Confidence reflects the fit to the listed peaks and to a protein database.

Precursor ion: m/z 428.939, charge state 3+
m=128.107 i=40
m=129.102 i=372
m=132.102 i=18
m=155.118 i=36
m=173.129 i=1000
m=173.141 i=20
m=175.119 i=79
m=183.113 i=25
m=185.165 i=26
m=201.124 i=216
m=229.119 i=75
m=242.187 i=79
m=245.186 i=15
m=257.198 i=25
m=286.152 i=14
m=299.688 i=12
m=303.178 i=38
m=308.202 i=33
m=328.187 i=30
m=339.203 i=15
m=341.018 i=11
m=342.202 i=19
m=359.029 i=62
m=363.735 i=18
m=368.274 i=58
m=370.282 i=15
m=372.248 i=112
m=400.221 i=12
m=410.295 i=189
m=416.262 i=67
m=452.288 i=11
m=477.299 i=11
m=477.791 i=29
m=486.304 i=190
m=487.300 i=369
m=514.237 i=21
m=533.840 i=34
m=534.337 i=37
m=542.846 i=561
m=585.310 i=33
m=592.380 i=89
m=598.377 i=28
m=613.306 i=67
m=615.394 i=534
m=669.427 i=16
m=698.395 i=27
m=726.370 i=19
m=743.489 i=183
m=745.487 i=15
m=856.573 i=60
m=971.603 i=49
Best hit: TVLDLKKAIQR (prob. 99%)
Chemical formula: C57H105N17O16 | Calculated mass: 1283.7925 Da | Share of listed intensity explained: 78% | Bonds covered: 10 of 10 | Source protein: U11/U12 small nuclear ribonucleoprotein 25 kDa protein (SNRNP25, Q9BV90) | Protein positions: 62-72 | Organism: Homo sapiens | Observed mass: 1283.795 Da
Marked peaks: [(173.129, "a2"), (175.119, "y1"), (183.113, "b2-H2O"), (201.124, "b2"), (229.119, "int LD"), (242.187, "int LK"), (257.198, "int KK"), (286.152, "y2-NH3"), (299.688, "y5-NH3 2+"), (303.178, "y2"), (308.202, "y5 2+"), (328.187, "int VLD"), (342.202, "int LDL"), (363.735, "y6-NH3 2+"), (370.282, "int LKK"), (372.248, "y6 2+"), (416.262, "y3"), (477.299, "y8-H2O 2+"), (477.791, "y8-NH3 2+"), (486.304, "y8 2+"), (487.300, "y4"), (533.840, "y9-H2O 2+"), (534.337, "y9-NH3 2+"), (542.846, "y9 2+"), (592.380, "y10 2+"), (615.394, "y5"), (743.489, "y6"), (856.573, "y7"), (971.603, "y8")]

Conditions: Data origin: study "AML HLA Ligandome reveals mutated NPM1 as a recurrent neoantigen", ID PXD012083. The biological material was derived from Homo sapiens. The sample: clinical group: acute myeloid leukemia; extract: HLA-bound peptides (immunoprecipitation). The peptides under study were measured in the absence of a protease digestion step. Fragmentation was carried out by HCD.